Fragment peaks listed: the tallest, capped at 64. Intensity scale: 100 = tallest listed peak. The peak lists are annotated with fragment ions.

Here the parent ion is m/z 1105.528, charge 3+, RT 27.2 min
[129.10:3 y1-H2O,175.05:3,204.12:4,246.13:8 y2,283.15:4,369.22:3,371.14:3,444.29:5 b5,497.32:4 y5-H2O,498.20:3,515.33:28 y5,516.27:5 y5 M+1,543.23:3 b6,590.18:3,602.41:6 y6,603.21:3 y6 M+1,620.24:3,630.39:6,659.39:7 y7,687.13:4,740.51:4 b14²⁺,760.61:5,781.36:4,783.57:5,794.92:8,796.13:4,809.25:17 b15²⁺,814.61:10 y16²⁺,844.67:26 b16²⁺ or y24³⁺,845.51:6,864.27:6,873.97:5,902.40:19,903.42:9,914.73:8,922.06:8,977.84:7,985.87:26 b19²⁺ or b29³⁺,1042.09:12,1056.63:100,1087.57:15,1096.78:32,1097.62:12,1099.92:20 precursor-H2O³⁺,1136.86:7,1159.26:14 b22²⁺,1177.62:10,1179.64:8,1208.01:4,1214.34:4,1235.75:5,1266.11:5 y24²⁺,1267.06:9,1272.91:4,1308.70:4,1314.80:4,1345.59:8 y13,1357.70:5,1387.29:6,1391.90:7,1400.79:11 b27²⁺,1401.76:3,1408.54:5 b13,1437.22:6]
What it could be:
1. ATAAEVLKHQEETAHAPGQPLHC[Trioxidation]STGSPGDVK, probability 0.30

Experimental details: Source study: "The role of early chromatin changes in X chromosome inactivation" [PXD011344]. Source organism: Mus musculus. Experimental condition: strain: TX1072 female embryonic stem cell line or derived clone; material: embryonic stem cell nuclear extract; extract: anti-FLAG immunoprecipitation, on-bead digest. For digestion, trypsin was used. Instrument used: Orbitrap Fusion. Fragmentation used: HCD. Fragment m/z values are accurate only to about 0.5.